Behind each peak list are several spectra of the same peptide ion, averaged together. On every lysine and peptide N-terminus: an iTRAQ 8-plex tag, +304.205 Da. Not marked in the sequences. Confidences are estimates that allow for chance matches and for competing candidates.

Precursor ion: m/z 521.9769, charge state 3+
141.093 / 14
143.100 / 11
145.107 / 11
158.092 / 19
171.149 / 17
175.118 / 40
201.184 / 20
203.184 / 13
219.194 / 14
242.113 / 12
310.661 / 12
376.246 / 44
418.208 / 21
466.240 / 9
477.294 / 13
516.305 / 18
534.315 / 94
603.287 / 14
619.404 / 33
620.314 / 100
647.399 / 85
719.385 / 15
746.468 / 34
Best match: ATGIVVVPGSGFR (confidence 99%)
Calculated monoisotopic mass: 1562.9087 Da
Backbone bonds with an ion: 9 of 12
Organism: Arabidopsis thaliana
Peak assignments: [(620.314, "y6"), (534.315, "b3"), (647.399, "b4"), (376.246, "b1"), (175.118, "y1"), (746.468, "b5"), (619.404, "a4"), (158.092, "y1-17"), (516.305, "p-17^3"), (719.385, "y7"), (603.287, "y6-17"), (477.294, "b2"), (242.113, "int PGS"), (310.661, "y6^2"), (466.240, "y4")]

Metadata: Sample organism: Arabidopsis thaliana. The fragments were produced by HCD.